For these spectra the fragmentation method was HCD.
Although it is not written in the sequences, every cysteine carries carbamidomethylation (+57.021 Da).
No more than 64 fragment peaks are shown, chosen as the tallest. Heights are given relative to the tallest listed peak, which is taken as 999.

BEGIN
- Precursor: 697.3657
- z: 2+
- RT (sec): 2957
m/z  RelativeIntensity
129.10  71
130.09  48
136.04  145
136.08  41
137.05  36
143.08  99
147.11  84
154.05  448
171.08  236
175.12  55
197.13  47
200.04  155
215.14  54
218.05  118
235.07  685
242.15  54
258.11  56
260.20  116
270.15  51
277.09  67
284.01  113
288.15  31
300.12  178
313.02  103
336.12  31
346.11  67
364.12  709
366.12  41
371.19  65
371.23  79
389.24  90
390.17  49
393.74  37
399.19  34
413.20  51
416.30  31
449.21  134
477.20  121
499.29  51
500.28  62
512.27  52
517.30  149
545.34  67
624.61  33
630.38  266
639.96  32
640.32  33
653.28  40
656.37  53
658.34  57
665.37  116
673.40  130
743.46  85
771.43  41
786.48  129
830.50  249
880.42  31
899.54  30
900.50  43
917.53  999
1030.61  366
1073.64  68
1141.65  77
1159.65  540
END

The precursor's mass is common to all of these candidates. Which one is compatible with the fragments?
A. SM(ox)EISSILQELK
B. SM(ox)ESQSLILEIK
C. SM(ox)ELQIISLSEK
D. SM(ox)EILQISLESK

Answer: A, SM(ox)EISSILQELK. Matched b and y fragment ions: 13 for A, 7 for B, 7 for C and 7 for D.

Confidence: firm, 99%
Peak labels: y8 = 917.53; b3 = 364.12; b2 = 235.07; y10 = 1159.65; y9 = 1030.61; y5 = 630.38; y7 = 830.50; b2-CH4SO = 171.08; b3-CH4SO = 300.12; y4 = 517.30; a4 = 449.21; b4 = 477.20; y2 = 260.20; p-CH4SO^2 = 665.37; y3 = 389.24; y6 = 743.46; y1 = 147.11; y3-H2O = 371.23; y10-H2O = 1141.65; y1-H2O = 129.10; b3-H2O = 346.11; int. M(ox)E = 277.09; int. QE = 258.11; int. LQ = 242.15; b4-CH4SO = 413.20; y4-H2O = 499.29; int. ISS-H2O = 270.15; int. M(ox)EI = 390.17; y1-NH3 = 130.09; y8-NH3 = 900.50; a3 = 336.12; int. ISS = 288.15